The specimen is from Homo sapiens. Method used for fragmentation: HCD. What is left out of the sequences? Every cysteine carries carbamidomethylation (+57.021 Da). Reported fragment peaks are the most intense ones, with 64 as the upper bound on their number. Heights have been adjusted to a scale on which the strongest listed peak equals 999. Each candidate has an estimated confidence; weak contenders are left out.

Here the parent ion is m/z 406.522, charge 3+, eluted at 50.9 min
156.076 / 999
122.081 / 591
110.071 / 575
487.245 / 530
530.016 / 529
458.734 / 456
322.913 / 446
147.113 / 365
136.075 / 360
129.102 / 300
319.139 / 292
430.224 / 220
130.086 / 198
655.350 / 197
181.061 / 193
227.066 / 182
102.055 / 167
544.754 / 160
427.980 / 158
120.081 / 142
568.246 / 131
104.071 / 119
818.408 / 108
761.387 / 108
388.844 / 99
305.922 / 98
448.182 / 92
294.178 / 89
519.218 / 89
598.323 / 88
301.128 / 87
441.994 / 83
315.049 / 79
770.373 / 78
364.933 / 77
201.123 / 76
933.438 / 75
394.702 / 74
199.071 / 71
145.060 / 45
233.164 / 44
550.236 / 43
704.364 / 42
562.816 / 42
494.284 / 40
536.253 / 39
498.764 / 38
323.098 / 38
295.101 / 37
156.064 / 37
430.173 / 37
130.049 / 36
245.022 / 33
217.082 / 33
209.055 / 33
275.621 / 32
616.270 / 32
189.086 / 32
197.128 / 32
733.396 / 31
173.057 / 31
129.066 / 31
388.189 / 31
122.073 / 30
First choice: EN[+0.9840]GGARLAEYH
Reliability: very strong
Formula: C51H76N16O19
Calculated mass: 1216.5473 Da
Intensity explained: 48%
Bond coverage: 9 of 10
Source protein: Apolipoprotein A-I (APOA1, P02647)
Organism: Homo sapiens
Peak identities: y1 (156.076); imm. H (110.071); y9 2+ (487.245); y8 2+ (458.734); imm. Y (136.075); y2 (319.139); y7 2+ (430.224); b2-H2O (227.066); a1 (102.055); y10 2+ (544.754); b6-H2O (568.246); y3 (448.182); y4 (519.218); y2-H2O (301.128); b8 (770.373); y6 2+ (394.702); internal-N[+0.9840]G-CO (145.060); y3-H2O (430.173); a2 (217.082); internal-N[+0.9840]G (173.057); internal-GA (129.066)